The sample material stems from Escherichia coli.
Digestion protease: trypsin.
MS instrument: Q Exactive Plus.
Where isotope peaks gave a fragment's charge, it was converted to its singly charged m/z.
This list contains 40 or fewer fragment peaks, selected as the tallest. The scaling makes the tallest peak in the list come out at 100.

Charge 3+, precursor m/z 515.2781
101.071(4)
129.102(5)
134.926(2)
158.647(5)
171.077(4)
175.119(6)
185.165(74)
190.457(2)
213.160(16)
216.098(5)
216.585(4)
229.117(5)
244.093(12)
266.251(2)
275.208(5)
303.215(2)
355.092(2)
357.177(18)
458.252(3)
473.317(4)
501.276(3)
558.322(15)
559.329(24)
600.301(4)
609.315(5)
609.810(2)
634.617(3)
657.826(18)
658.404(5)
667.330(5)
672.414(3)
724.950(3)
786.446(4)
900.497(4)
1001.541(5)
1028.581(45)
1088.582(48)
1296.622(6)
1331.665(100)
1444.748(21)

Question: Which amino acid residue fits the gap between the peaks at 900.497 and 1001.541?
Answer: It works out to 101.044, which fits threonine (T) (residue mass 101.048).

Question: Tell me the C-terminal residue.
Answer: That is arginine (R).

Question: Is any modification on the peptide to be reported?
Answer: No reportable modification.

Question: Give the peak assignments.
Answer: y1 175.119, y2 303.215, y4 473.317, y6 658.404, y7 786.446, y8 900.497, y9 1001.541, y9++ 501.276, y10 1088.582, y11++ 609.315, y12 1331.665, y13 1444.748, b2 213.160, y11-H2O++ 600.301, y12-NH3++ 657.826, a2 185.165, int TN 216.098, int NE 244.093, int INE 357.177, immonium Q 101.071

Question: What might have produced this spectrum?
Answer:
1. VINESTNQNAAVKR - 99%

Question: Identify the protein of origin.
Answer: Protein translocase subunit SecF (secF, P0AG95), residues 117 to 130.

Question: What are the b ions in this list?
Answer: b2.

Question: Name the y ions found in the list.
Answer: y1, y2, y4, y6, y7, y8, y9, y10, y11, y12 and y13.

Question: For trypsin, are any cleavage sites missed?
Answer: The chain stayed uncut after K13, which makes 1.